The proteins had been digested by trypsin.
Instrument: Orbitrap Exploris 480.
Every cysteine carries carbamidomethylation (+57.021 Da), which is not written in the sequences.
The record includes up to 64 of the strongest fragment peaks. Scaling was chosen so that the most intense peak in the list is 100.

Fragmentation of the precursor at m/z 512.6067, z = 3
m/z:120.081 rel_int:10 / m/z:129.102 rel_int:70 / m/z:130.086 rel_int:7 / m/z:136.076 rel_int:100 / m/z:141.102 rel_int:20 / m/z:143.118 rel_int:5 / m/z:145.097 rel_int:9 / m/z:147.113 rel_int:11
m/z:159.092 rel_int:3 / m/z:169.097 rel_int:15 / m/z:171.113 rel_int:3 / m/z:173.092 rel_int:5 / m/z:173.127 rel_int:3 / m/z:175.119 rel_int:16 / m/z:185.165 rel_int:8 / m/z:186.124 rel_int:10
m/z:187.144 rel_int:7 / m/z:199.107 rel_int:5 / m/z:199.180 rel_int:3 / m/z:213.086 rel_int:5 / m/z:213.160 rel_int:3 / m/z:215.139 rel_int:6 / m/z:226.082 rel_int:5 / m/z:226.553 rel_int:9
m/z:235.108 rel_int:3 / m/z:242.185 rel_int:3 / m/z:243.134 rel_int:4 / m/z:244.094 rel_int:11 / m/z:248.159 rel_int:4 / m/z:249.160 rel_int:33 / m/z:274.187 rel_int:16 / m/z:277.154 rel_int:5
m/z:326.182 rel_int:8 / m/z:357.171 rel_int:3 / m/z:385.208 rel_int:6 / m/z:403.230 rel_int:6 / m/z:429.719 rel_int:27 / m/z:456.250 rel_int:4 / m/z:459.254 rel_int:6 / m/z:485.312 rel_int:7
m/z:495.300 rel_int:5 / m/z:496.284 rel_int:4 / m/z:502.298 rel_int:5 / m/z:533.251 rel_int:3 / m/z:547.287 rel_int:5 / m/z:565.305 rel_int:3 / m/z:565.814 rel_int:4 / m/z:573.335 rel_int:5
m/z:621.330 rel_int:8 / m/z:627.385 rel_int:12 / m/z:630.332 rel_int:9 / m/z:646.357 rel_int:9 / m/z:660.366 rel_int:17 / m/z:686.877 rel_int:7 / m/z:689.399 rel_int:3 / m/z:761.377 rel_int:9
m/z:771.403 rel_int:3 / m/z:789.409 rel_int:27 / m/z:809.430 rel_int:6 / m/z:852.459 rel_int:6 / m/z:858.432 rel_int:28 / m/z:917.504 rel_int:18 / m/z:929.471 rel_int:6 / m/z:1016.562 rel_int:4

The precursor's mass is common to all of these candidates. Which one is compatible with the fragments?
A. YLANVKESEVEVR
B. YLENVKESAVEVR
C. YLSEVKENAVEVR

Answer: B
Matched b and y ions by option: 8 for A, 13 for B and 8 for C.

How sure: 0.99
Fragment annotation: 175.119 y1; 274.187 y2; 403.230 y3; 502.298 y4; 573.335 y5; 660.366 y6; 789.409 y7; 917.504 y8; 459.254 y8²⁺; 565.814 y10²⁺; 630.332 y11²⁺; 686.877 y12²⁺; 277.154 b2; 771.403 y7-H2O; 621.330 y11-H2O²⁺; 858.432 b7-H2O; 429.719 b7-H2O²⁺; 249.160 a2; 143.118 int(AV-CO); 171.113 int(AV); 215.139 int(LE-CO); 226.082 int(EN-H2O); 243.134 int(LE); 244.094 int(EN); 136.076 Imm-Y